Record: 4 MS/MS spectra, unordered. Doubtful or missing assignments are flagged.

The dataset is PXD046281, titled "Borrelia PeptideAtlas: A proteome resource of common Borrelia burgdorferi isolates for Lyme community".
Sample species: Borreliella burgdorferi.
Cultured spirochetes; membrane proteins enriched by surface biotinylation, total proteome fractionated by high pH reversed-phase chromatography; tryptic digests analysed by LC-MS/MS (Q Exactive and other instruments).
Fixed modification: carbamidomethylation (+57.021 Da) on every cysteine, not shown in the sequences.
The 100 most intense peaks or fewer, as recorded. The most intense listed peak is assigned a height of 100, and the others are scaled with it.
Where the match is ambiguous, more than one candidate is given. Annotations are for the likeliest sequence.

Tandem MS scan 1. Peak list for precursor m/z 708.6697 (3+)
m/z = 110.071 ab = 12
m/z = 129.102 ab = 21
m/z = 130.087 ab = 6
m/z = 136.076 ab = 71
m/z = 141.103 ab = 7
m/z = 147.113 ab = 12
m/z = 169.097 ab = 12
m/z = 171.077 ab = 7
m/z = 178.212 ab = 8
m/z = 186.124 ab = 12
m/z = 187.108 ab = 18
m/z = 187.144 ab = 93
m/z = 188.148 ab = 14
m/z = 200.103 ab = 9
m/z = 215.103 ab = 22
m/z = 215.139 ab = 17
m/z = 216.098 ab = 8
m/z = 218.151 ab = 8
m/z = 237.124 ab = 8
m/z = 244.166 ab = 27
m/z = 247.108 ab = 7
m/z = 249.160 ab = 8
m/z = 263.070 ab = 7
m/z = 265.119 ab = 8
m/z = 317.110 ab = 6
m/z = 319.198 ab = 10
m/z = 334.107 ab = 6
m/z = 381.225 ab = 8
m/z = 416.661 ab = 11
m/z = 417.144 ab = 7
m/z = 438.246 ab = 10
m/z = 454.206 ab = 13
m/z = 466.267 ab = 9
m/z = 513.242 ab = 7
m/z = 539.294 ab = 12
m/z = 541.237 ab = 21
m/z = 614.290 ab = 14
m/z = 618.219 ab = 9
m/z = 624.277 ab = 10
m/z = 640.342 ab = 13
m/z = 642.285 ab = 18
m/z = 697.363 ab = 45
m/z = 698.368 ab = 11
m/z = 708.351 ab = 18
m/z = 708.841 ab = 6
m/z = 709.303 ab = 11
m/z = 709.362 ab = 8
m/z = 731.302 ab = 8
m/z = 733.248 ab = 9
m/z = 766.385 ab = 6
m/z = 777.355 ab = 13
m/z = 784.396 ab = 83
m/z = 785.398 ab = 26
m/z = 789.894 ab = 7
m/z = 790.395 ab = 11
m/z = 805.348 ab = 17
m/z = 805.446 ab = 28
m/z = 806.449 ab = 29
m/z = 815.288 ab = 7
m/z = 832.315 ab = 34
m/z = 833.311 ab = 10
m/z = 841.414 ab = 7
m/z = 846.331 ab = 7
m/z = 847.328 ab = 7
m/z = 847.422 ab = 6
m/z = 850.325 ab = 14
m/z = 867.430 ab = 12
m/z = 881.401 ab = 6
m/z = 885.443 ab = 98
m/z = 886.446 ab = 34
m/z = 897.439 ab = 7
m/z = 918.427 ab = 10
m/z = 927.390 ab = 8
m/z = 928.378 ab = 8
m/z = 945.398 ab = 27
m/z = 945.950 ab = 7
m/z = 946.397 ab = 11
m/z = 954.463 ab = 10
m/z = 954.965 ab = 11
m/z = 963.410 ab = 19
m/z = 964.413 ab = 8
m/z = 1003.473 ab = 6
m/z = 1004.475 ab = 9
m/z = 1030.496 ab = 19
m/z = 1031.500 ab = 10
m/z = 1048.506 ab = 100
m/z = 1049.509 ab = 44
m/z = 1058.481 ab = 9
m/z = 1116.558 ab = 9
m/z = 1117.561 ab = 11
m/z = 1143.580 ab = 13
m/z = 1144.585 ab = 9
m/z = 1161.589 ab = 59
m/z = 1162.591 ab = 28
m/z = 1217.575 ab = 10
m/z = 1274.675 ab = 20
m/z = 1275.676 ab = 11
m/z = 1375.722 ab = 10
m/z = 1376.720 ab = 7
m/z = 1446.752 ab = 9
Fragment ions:
- imm H, 110.071
- y1-H2O, 129.102
- y1-NH3, 130.087
- imm Y, 136.076
- y1, 147.113
- a2, 187.108
- internal TI-CO, 187.144
- internal TI-CO 13C, 188.148
- b2, 215.103
- internal TI, 215.139
- internal YT-CO, 237.124
- y2, 244.166
- internal YT-H2O, 247.108
- internal DM(ox), 263.070
- internal YT, 265.119
- internal DSN, 317.110
- internal DM(ox)A, 334.107
- y3, 381.225
- y4, 438.246
- y5, 539.294
- y6, 640.342
- y7, 697.363
- y7 13C, 698.368
- y8-H2O, 766.385
- y8, 784.396
- y8 13C, 785.398
- b8-H2O, 832.315
- b8-H2O 13C, 833.311
- b8, 850.325
- y9-H2O, 867.430
- y9, 885.443
- y9 13C, 886.446
- b9-H2O, 945.398
- b9-H2O 13C, 946.397
- b9, 963.410
- b9 13C, 964.413
- y10-H2O, 1030.496
- y10-H2O 13C, 1031.500
- y10, 1048.506
- y10 13C, 1049.509
- b10-H2O, 1058.481
- y11-H2O, 1143.580
- y11-H2O 13C, 1144.585
- y11, 1161.589
- y11 13C, 1162.591
- y12, 1274.675
- y12 13C, 1275.676
- y13, 1375.722
- y13 13C, 1376.720
- y14, 1446.752
Call: VDSNDM(ox)ATIIYTSGTTGHPK, 99%
Modifications: oxidation on M6 | Calculated monoisotopic mass: 2122.9841 Da | Order not fixed by the main ion series: V1-D2, S3-M6

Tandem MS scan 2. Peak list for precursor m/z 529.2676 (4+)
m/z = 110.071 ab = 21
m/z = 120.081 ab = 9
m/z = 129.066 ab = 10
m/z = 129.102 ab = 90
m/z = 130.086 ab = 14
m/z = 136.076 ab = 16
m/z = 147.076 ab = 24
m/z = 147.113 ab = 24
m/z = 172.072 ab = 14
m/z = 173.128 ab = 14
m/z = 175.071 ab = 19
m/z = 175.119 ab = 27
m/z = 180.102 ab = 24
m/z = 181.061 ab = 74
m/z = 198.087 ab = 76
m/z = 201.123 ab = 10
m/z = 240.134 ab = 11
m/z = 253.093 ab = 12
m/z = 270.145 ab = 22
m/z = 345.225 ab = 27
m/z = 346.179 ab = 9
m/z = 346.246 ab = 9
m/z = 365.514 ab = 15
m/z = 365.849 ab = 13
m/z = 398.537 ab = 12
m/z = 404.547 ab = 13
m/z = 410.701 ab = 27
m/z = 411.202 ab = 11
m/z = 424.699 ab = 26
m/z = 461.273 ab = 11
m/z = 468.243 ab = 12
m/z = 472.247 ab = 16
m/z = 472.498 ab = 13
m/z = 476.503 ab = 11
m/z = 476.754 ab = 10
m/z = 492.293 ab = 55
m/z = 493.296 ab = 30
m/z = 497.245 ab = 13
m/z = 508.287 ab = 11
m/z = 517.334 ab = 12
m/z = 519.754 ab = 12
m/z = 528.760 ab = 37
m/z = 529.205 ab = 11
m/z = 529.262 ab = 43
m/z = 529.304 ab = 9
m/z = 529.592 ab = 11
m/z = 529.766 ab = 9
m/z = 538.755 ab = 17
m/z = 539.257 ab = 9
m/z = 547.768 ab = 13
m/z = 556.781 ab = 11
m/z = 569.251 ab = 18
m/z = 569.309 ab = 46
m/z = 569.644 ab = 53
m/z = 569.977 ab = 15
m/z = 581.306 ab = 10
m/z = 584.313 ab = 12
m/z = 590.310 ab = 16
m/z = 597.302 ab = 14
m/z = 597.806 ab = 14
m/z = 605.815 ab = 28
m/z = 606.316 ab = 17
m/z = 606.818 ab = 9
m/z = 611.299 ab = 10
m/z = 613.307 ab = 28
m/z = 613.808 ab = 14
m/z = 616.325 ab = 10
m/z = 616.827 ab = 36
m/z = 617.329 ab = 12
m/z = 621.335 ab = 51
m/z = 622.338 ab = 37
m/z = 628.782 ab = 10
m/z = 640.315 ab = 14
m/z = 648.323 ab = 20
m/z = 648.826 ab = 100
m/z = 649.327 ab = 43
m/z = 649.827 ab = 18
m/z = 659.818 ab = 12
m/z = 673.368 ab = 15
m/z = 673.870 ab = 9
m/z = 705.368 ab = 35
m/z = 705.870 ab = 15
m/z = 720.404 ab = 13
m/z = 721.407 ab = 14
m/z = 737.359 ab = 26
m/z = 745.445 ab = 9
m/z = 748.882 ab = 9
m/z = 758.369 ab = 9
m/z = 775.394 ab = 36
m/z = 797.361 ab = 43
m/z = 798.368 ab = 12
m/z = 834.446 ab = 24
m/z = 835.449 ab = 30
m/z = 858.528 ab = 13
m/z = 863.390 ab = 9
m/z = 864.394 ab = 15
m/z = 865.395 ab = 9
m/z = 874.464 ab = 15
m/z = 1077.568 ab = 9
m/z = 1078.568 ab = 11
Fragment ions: no ion series assigned
Call: no peptide assigned

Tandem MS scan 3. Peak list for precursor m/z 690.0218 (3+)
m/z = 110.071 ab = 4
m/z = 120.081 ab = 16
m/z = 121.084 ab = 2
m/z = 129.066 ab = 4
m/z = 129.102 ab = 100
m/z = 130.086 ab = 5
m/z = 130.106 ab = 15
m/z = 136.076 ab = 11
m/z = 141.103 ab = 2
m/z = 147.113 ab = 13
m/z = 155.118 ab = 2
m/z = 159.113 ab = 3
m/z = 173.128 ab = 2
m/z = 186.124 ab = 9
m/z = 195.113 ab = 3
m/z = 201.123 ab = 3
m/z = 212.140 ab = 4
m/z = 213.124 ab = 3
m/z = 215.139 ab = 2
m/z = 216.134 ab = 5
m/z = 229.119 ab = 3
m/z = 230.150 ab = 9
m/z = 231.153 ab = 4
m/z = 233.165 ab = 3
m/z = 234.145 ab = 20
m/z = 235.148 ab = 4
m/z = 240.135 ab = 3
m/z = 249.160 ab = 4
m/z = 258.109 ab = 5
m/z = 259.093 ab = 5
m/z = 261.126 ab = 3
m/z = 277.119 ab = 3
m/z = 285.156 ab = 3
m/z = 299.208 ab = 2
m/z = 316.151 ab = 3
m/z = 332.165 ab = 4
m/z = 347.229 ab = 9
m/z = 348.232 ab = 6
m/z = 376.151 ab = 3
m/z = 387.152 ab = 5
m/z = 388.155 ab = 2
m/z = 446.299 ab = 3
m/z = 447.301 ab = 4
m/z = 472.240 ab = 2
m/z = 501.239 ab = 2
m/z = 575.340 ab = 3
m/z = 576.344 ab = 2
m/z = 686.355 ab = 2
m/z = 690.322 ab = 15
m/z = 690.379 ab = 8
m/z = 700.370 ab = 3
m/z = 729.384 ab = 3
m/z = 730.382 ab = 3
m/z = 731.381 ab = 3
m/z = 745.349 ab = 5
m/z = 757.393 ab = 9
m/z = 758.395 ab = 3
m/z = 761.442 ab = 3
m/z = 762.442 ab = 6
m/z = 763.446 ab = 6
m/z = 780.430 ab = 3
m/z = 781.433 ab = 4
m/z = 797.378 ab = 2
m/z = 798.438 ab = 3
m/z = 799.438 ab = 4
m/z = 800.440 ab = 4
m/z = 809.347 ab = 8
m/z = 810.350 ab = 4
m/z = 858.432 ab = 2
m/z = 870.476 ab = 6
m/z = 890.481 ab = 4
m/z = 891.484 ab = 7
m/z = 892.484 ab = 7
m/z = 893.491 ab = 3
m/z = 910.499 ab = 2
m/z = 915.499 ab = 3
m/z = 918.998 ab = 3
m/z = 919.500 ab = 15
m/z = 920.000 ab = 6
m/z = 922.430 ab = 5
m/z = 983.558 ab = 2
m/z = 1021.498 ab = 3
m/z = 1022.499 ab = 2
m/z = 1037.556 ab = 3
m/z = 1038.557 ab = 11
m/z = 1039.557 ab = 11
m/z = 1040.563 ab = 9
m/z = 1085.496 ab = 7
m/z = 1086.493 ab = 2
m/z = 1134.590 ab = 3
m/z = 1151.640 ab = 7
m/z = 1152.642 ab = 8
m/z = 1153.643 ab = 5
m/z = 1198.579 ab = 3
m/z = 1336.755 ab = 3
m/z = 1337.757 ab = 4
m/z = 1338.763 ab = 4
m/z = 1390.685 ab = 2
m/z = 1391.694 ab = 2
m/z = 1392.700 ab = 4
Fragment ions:
- y1-H2O, 129.102
- y1-NH3, 130.086
- y1-H2O 13C, 130.106
- imm Y, 136.076
- y1, 147.113
- b2, 261.126
- b3, 332.165
- b7, 700.370
- y7-CH4SO, 745.349
- b8, 757.393
- b8 13C, 758.395
- y7, 809.347
- y7 13C, 810.350
- y8-CH4SO, 858.432
- b9, 870.476
- y8, 922.430
- b10, 983.558
- y9-CH4SO, 1021.498
- y9-CH4SO 13C, 1022.499
- y9, 1085.496
- y9 13C, 1086.493
- y10-CH4SO, 1134.590
- y10, 1198.579
Call: M(ox)LAPTGIGILYISNNM(ox)AEK, 99%
Modifications: oxidation on M1 and oxidation on M16 | Calculated monoisotopic mass: 2067.0380 Da | Order not fixed by the main ion series: M1-L2, P4-I7, S13-E18

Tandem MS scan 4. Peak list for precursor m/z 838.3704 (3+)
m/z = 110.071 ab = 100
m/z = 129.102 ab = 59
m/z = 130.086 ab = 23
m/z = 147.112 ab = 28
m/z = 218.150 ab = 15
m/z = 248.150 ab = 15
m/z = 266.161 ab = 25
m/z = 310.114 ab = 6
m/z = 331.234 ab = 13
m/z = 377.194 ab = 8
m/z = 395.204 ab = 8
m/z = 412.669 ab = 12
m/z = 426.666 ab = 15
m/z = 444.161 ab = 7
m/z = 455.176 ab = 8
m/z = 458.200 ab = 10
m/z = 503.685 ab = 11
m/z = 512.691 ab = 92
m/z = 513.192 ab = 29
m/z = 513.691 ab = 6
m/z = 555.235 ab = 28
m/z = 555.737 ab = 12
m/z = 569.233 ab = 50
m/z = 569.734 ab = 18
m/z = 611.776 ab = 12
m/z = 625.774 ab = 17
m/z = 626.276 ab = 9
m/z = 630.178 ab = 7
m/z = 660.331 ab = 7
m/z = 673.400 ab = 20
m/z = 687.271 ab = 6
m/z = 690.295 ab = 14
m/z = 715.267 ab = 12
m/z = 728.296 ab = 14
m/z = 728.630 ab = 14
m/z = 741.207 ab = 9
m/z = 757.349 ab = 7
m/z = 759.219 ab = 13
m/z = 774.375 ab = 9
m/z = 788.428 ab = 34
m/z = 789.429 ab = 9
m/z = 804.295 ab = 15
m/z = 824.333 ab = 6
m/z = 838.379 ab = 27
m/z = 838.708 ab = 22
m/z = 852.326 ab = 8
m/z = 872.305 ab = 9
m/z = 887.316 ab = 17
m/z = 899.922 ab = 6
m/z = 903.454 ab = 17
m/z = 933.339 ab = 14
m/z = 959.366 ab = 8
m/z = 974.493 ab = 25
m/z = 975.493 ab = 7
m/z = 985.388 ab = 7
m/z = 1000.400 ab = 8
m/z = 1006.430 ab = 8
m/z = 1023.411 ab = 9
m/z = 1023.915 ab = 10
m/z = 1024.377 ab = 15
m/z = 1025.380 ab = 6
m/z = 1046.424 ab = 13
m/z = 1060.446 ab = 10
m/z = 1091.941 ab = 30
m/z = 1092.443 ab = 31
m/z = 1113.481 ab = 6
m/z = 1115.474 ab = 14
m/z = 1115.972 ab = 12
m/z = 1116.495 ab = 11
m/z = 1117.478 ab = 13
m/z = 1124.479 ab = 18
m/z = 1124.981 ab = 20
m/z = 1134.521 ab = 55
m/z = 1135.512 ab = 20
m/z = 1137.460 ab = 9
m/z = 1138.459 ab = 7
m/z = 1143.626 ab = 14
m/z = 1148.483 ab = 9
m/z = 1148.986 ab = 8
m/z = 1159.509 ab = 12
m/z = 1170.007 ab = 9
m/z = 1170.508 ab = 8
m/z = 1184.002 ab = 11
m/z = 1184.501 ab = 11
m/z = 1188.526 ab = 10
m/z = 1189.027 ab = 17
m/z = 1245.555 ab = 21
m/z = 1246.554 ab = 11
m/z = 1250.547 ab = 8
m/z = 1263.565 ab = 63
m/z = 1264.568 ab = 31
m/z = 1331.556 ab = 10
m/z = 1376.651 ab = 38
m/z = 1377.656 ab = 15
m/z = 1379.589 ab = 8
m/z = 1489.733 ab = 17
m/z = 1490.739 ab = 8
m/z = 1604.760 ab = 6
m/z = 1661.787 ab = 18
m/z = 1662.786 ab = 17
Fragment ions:
- imm H, 110.071
- y1-H2O, 129.102
- y1-NH3, 130.086
- y1, 147.112
- y2, 218.150
- b2-H2O, 248.150
- b2, 266.161
- internal HGD, 310.114
- y3, 331.234
- b3-H2O, 377.194
- b3, 395.204
- b6++, 426.666
- b7++, 455.176
- internal ADDR, 458.200
- b8-H2O++, 503.685
- b8++, 512.691
- b8++ 13C, 513.192
- b8++ 13C2, 513.691
- b4, 555.235
- b9++, 569.233
- b9++ 13C, 569.734
- b10++, 625.774
- b10++ 13C, 626.276
- y6, 673.400
- a5, 687.271
- b11++, 690.295
- b5, 715.267
- y7, 788.428
- y7 13C, 789.429
- a6, 824.333
- p+++, 838.379
- p+++ 13C, 838.708
- b6, 852.326
- y16++, 899.922
- y8, 903.454
- y9, 974.493
- y9 13C, 975.493
- b8, 1024.377
- b8 13C, 1025.380
- b18++, 1091.941
- b18++ 13C, 1092.443
- y19-H2O++, 1115.474
- y19-H2O++ 13C, 1115.972
- y19++, 1124.479
- y19++ 13C, 1124.981
- y10, 1134.521
- y10 13C, 1135.512
- b9, 1137.460
- b9 13C, 1138.459
- b19++, 1148.483
- b19++ 13C, 1148.986
- b20++, 1184.002
- b20++ 13C, 1184.501
- y20++, 1188.526
- y20++ 13C, 1189.027
- y11-H2O, 1245.555
- y11-H2O 13C, 1246.554
- b10, 1250.547
- y11, 1263.565
- y11 13C, 1264.568
- y12, 1376.651
- y12 13C, 1377.656
- b11, 1379.589
- y13, 1489.733
- y13 13C, 1490.739
- y14, 1604.760
- y15, 1661.787
- y15 13C, 1662.786
Call: HKECCHGDLLECADDRADLAK, 99%
Modifications: only the fixed ones | Calculated monoisotopic mass: 2512.0893 Da | Order not fixed by the main ion series: R16-D18